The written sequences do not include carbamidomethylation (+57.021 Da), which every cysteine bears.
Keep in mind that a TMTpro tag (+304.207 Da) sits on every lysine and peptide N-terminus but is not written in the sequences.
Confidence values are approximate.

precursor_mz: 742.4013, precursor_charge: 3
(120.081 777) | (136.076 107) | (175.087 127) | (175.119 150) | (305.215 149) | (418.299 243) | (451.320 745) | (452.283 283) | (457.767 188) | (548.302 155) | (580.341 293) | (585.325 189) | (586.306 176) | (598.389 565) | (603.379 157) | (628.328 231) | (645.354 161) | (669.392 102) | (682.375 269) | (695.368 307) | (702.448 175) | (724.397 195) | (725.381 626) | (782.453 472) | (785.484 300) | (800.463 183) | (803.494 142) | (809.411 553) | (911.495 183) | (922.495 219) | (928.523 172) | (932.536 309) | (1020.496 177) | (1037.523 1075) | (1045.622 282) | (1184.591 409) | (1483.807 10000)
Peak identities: y1+ at 451.320, y2+ at 598.389, y3+ at 800.463, y4+ at 928.523, b1+ at 452.283, b2+ at 580.341, b3+ at 695.368, b4+ at 809.411, b5+ at 922.495, b6+ at 1037.523, b7+ at 1184.591, y3-H2O+ at 782.453, y4-NH3+ at 911.495, b6-NH3+ at 1020.496, imm. F at 120.081, cleaved tag at 305.215
Peptide candidates: {"FQDNLDFIQW[+15.9949]FK": "90%"}
Calculated monoisotopic mass: 2224.1814 Da | Error: +0.3 ppm | Bonds covered: 11 of 11 | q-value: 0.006 | Neutral mass: 2224.182 Da | Residues whose order the peaks leave open: none

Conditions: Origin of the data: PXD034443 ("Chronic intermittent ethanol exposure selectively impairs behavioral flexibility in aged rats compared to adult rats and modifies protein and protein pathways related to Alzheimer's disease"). The sample comes from Rattus norvegicus. Experimental condition: material: hippocampus; time: young adult (8 weeks old at start); tmt mix: ethanol gavage and water gavage rats; fraction: 12. enzyme=trypsin. Spectra were acquired on Q Exactive HF.